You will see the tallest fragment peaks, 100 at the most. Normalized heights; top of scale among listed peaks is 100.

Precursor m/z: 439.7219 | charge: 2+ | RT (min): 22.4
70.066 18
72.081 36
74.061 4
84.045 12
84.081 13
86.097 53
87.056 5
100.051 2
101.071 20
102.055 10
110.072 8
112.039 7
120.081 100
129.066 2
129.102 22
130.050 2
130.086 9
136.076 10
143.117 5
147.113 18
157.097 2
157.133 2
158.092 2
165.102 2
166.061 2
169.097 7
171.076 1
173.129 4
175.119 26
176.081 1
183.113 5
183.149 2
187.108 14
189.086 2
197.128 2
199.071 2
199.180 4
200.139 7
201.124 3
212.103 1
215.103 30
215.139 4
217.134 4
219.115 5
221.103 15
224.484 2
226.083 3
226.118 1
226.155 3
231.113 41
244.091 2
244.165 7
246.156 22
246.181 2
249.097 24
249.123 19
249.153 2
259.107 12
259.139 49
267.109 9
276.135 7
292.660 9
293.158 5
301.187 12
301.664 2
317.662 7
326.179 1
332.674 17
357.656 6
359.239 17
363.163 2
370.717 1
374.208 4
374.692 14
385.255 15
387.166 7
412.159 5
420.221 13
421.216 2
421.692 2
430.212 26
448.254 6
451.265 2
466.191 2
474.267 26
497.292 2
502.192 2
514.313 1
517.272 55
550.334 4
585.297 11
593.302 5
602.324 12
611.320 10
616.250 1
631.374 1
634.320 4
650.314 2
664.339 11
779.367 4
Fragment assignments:
175.119: y1+ +R
420.221: y4+ +GST
517.272: y5+ +P
259.139: y5++
664.339: y6+ +F
332.674: y6++
779.367: y7+ +D
215.103: b2+ +VD
158.092: y1-NH3+
187.108: a2+
70.066: immonium P
72.081: immonium V
74.061: immonium T
120.081: immonium F
Likeliest peptide: VDFPGSTR [0.80]; else EFQDLAR [0.10]
Observed mass: 877.429 Da

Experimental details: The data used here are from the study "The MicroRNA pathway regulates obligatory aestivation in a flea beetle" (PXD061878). The origin of the sample is Psylliodes chrysocephalus. Sample conditions: material: whole body, adult females (pool of 4). Enzyme: trypsin. MS2 spectra: HCD, acquired on Q Exactive.